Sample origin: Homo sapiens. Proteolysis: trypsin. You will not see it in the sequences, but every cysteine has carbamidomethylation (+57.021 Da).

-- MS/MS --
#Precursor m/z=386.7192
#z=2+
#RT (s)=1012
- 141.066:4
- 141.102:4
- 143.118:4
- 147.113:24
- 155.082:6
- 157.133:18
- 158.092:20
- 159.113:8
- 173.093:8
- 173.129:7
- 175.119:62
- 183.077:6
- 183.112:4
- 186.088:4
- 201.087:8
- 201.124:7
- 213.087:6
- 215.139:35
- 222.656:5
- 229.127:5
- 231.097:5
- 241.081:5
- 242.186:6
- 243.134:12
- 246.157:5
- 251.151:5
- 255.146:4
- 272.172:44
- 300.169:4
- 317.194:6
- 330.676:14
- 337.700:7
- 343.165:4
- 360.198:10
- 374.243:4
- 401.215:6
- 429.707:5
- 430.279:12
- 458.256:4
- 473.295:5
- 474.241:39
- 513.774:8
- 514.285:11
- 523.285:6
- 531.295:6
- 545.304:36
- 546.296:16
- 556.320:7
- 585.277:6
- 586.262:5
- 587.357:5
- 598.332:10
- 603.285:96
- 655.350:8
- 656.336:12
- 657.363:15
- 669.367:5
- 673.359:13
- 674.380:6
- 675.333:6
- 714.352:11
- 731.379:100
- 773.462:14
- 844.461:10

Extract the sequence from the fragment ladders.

The uncharged mass of the precursor at m/z 386.7192 (2+) is 771.424 Da.

The y series goes from the C-terminus, and its starting value is water plus a proton (19.018):
y1 175.119: +156.101 = R
y2 246.157: +71.038 = A
y3 317.194: +71.037 = A
y4 430.279: +113.085 = L/I
y5 545.304: +115.025 = D
y6 673.359: +128.055 = Q
Taking the last y ion from MH+ leaves 99.07 = V

The assignment is VQDLAAR, and calculation gives its mass as 771.424 Da. The ladders do not distinguish L from I.

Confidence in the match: high, 99%
Assignments: y1-NH3+ at 158.092; y1+ at 175.119; y2-NH3+ at 229.127; y2+ at 246.157; y3-NH3+ at 300.169; y3+ at 317.194; b3+ at 343.165; y4+ at 430.279; y5+ at 545.304; y6-H2O+ at 655.350; y6-NH3+ at 656.336; y6+ at 673.359